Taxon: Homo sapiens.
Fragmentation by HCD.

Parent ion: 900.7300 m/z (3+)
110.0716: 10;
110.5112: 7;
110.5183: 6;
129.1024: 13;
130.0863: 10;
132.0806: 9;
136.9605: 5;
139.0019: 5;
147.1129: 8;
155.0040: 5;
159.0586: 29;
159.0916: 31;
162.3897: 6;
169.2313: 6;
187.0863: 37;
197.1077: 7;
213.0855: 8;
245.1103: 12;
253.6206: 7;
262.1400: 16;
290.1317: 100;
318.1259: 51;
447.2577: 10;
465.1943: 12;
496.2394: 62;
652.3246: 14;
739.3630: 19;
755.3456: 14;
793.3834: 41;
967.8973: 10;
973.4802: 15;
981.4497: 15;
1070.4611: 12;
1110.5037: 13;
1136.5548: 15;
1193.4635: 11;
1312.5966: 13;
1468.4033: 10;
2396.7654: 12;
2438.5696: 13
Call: MWFDNQIHEADTTENQSGVSFDK as its M+1 isotope
Chance of being right: 0.90
Not ruled out: none
PTMs: none
Formula: C116H167N31O42S
Monoisotopic mass: 2698.1606 Da
Backbone bonds with an ion: 10 of 22
Taxon: Homo sapiens
Neutral mass: 2699.168 Da (M+1 peak)
Peak assignments: [(147.1129, "y1 +K"), (262.1400, "y2 +D"), (496.2394, "y4 +SF"), (652.3246, "y6 +GV"), (739.3630, "y7 +S"), (981.4497, "y9 +NQ"), (1110.5037, "y10 +E"), (1312.5966, "y12 +TT"), (318.1259, "b2 +MW"), (465.1943, "b3 +F"), (129.1024, "y1-18"), (130.0863, "y1-17"), (245.1103, "y2-17"), (290.1317, "a2"), (110.0716, "Imm-H"), (159.0916, "Imm-W")]